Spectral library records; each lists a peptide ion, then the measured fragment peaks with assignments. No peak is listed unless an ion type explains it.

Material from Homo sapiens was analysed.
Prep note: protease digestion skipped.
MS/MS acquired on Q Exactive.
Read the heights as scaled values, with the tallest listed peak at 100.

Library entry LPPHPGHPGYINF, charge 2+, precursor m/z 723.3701
<peaks>
#1 110.0715 -> 36.2 Imm-H
#2 120.0809 -> 25.3 Imm-F
#3 136.0756 -> 9.0 Imm-Y
#4 155.0814 -> 8.5 internal PG
#5 183.1492 -> 56.6 a(2)
#6 207.1238 -> 8.1 internal PH-CO
#7 211.1439 -> 32.3 b(2)
#8 228.1342 -> 7.5 internal IN
#9 235.1192 -> 40.5 internal PH
#10 263.1020 -> 14.4 y(2)-NH3
#11 280.1290 -> 15.4 y(2)
#12 290.1862 -> 11.2 b(3)-H2O
#13 292.1400 -> 18.8 internal HPG
#14 318.1445 -> 31.4 internal PGY
#15 332.1711 -> 13.3 internal PPH
#16 417.2603 -> 7.5 a(4)
#17 429.1972 -> 9.0 internal HPGH
#18 431.2288 -> 15.8 internal PGYI
#19 445.2553 -> 13.9 b(4)
#20 526.2520 -> 23.5 internal PHPGH
#21 545.2717 -> 12.1 internal PGYIN
#22 609.2778 -> 19.4 internal PGHPGY
#23 623.3044 -> 60.8 internal PPHPGH
#24 708.3935 -> 9.9 a(7)
#25 710.3502 -> 61.3 y(6)
#26 736.3889 -> 23.5 b(7)
#27 847.4089 -> 9.9 y(7)
#28 904.4307 -> 7.7 y(8)
#29 984.4599 -> 9.7 y(9)-NH3
#30 1001.4839 -> 100.0 y(9)
#31 1025.5294 -> 37.5 a(10)
#32 1053.5254 -> 54.6 b(10)
#33 1138.5522 -> 12.4 y(10)
#34 1235.5957 -> 83.2 y(11)
#35 1332.6541 -> 27.1 y(12)
</peaks>
Confidence in the match: 0.99

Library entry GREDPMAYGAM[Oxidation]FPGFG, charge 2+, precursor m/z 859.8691
<peaks>
#1 120.0812 -> 58.7 Imm-F
#2 127.0868 -> 6.4 internal PG-CO
#3 136.0759 -> 20.0 Imm-Y
#4 155.0817 -> 49.4 internal PG
#5 205.0963 -> 9.4 y(2)-H2O
#6 217.1340 -> 6.5 internal FP-CO
#7 223.1079 -> 32.3 y(2)
#8 245.1296 -> 7.5 internal FP
#9 276.1023 -> 8.3 internal GAM[Oxidation]
#10 280.1294 -> 10.8 y(3)
#11 302.1503 -> 33.3 internal FPG
#12 377.1822 -> 100.0 y(4)
#13 458.1996 -> 82.6 b(4)
#14 524.2524 -> 21.7 y(5)
#15 658.2975 -> 6.6 a(6)
#16 686.2978 -> 11.3 b(6)
#17 729.3381 -> 15.6 a(7)
#18 757.3325 -> 32.2 b(7)
#19 892.3943 -> 19.7 a(8)
#20 920.3970 -> 33.3 b(8)
#21 977.4136 -> 40.5 b(9)
#22 1020.4542 -> 14.3 a(10)
#23 1048.4545 -> 52.1 b(10)
#24 1195.4799 -> 28.3 b(11)
#25 1278.5544 -> 42.6 b(12)-CH4SO
#26 1314.5602 -> 93.4 a(12)
#27 1342.5527 -> 46.6 b(12)
</peaks>
Confidence in the match: 0.99

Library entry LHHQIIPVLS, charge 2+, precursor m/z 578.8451
<peaks>
#1 86.0972 -> 100.0 Imm-L/I
#2 106.0504 -> 4.2 y(1)
#3 110.0719 -> 15.9 Imm-H
#4 169.1340 -> 29.1 internal PV-CO
#5 183.1499 -> 5.2 internal IP-CO
#6 197.1291 -> 31.6 internal PV
#7 201.1248 -> 14.0 y(2)-H2O
#8 211.1443 -> 3.7 internal IP
#9 219.1324 -> 16.4 y(2)
#10 251.1505 -> 5.9 b(2)
#11 266.1252 -> 9.4 internal HQ
#12 310.2128 -> 11.0 internal IPV
#13 379.2103 -> 8.8 internal HQI
#14 388.2115 -> 10.4 b(3)
#15 415.2521 -> 7.2 y(4)
#16 492.2939 -> 13.4 internal HQII
#17 516.2696 -> 24.3 b(4)
#18 601.3615 -> 26.6 a(5)
#19 629.3537 -> 51.1 b(5)
#20 714.4407 -> 5.8 a(6)
#21 742.4362 -> 77.0 b(6)
#22 839.4918 -> 24.1 b(7)
#23 938.5609 -> 19.2 b(8)
</peaks>
Confidence in the match: 0.99

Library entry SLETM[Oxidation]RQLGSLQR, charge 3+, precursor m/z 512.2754
<peaks>
#1 173.1290 -> 65.9 a(2)
#2 175.1194 -> 6.9 y(1)
#3 201.1238 -> 11.5 b(2)
#4 286.1519 -> 1.9 y(2)-NH3
#5 303.1781 -> 1.7 y(2)
#6 503.2969 -> 3.2 y(4)
#7 533.2529 -> 1.6 internal TM[Oxidation]RQ
#8 542.3088 -> 1.1 y(5)-H2O
#9 543.2916 -> 1.4 y(5)-NH3
#10 560.3171 -> 18.8 y(5)
#11 673.4015 -> 5.4 y(6)
#12 784.4332 -> 1.7 y(7)-NH3
#13 801.4588 -> 5.0 y(7)
#14 862.4098 -> 1.1 b(7)
#15 940.5311 -> 3.3 y(8)-NH3
#16 957.5623 -> 2.9 y(8)
#17 968.5231 -> 2.0 b(9)-CH4SO
#18 1040.5994 -> 4.5 y(9)-CH4SO
#19 1104.5969 -> 2.1 y(9)
#20 1141.6466 -> 32.2 y(10)-CH4SO
#21 1205.6461 -> 13.5 y(10)
#22 1270.6887 -> 100.0 y(11)-CH4SO
#23 1316.6737 -> 6.5 y(11)-H2O
#24 1334.6869 -> 27.0 y(11)
#25 1383.7783 -> 5.0 y(12)-CH4SO
</peaks>
Confidence in the match: 0.90

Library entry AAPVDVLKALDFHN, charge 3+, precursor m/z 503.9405
<peaks>
#1 110.0714 -> 100.0 Imm-H
#2 115.0867 -> 91.5 a(2)
#3 120.0809 -> 28.1 Imm-F
#4 143.0813 -> 45.1 b(2)
#5 253.0919 -> 22.8 y(2)-NH3
#6 270.1182 -> 42.4 y(2)
#7 312.1548 -> 98.5 internal PVD
#8 314.1700 -> 12.3 internal VDV
#9 400.1609 -> 25.7 y(3)-NH3
#10 411.2227 -> 66.2 internal PVDV
#11 417.1845 -> 25.3 y(3)
#12 515.1860 -> 12.8 y(4)-NH3
#13 532.2142 -> 25.8 y(4)
#14 645.2988 -> 24.6 y(5)
#15 699.3055 -> 15.0 y(6)-NH3
#16 716.3317 -> 52.9 y(6)
#17 827.4008 -> 14.9 y(7)-NH3
#18 844.4301 -> 35.8 y(7)
#19 957.5164 -> 17.5 y(8)
#20 1171.5999 -> 24.7 y(10)
</peaks>
Confidence in the match: 0.99